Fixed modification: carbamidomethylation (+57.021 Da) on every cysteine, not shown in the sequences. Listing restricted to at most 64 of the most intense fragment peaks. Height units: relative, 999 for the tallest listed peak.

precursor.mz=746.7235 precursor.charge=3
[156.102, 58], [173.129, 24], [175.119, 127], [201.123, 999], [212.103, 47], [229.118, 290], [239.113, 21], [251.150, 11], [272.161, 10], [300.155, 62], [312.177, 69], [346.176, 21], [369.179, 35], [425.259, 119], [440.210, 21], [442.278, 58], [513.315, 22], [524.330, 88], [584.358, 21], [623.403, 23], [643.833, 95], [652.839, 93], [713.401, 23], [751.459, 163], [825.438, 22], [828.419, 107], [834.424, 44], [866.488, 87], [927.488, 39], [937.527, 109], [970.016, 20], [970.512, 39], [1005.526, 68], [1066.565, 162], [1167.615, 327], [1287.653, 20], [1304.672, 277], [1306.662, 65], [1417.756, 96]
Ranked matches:
- DIASALSYLHTEADQVVIHR (prob. 99%)
Calculated mass: 2237.1440 Da
Share of listed intensity explained: 87%
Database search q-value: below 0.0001
Peak identities: a2 at 201.123 | y10 at 1167.615 | b2 at 229.118 | y11 at 1304.672 | y6 at 751.459 | y9 at 1066.565 | y1 at 175.119 | y3 at 425.259 | y8 at 937.527 | y12 at 1417.756 | y11-18^2+ at 643.833 | y11^2+ at 652.839 | y4 at 524.330 | y7 at 866.488 | y2 at 312.177 | y18^2+ at 1005.526 | b3 at 300.155 | y14^2+ at 834.424 | y17^2+ 13C at 970.512 | b4-18 at 369.179 | y5 at 623.403 | b5-18 at 440.210 | int. HT at 239.113 | y17^2+ at 970.016 | y11-17 at 1287.653 | int. LH at 251.150 | a3 at 272.161

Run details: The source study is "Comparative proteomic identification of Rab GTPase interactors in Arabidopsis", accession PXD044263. Sample from Arabidopsis thaliana. The study sought candidate interactors of post-Golgi Rab GTPases in Arabidopsis roots. GFP-tagged RAB-A5c, RAB-A2a and RAB-G3f were pulled down with anti-GFP beads from crosslinked microsomes, with untagged wild-type Col-0 plants as control, about three replicates per line. Interactor lists were ranked by comparing the proteomes. The sample: strain: Col-0; material: roots; treatment: naphthyl acetic acid; dose: 5 µM; time: 3 days after treatment (17 days growth); medium: 0.3x Murashige and Skoog, 1% sucrose, liquid; extract: anti-GFP co-immunoprecipitation of crosslinked microsomes. Cleavage enzyme: trypsin. The instrument used was Q Exactive.